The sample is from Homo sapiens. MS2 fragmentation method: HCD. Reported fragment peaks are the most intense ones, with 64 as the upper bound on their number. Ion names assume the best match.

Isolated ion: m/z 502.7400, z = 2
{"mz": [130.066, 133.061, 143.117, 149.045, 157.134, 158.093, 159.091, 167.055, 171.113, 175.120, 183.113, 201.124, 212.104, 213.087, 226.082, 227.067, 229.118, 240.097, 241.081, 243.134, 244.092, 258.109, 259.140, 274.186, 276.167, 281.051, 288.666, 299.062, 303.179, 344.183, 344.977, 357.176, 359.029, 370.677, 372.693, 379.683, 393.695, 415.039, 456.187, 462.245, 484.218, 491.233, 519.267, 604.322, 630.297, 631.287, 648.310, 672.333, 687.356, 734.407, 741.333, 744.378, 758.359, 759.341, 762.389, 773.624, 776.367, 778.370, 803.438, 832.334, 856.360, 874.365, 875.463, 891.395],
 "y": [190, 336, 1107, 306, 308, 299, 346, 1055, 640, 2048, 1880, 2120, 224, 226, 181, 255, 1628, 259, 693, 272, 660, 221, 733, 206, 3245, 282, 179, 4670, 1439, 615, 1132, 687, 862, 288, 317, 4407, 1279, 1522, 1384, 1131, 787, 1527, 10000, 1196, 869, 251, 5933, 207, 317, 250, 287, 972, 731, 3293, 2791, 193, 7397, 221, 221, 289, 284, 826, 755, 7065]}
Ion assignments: 158.093 -> y1-NH3+, 159.091 -> imm W, 175.120 -> y1+, 201.124 -> a2+, 229.118 -> b2+, 240.097 -> internal QE-H2O, 244.092 -> internal DQ, 258.109 -> internal QE, 259.140 -> y2-NH3+, 276.167 -> y2+, 357.176 -> b3+, 379.683 -> y6-H2O++, 462.245 -> y3+, 519.267 -> y4+, 630.297 -> y5-H2O+, 631.287 -> y5-NH3+, 648.310 -> y5+, 758.359 -> y6-H2O+, 759.341 -> y6-NH3+, 776.367 -> y6+, 874.365 -> y7-NH3+, 891.395 -> y7+
Peptide: LDQEGWTR
ID confidence: 90%
Modified residues: none; Formula: C43H65N13O15; Calculated monoisotopic mass: 1003.4723 Da; Precursor error: -6.8 ppm; Matched intensity: 63%; Species: Homo sapiens; Neutral mass: 1003.465 Da; Order not fixed by the main ion series: none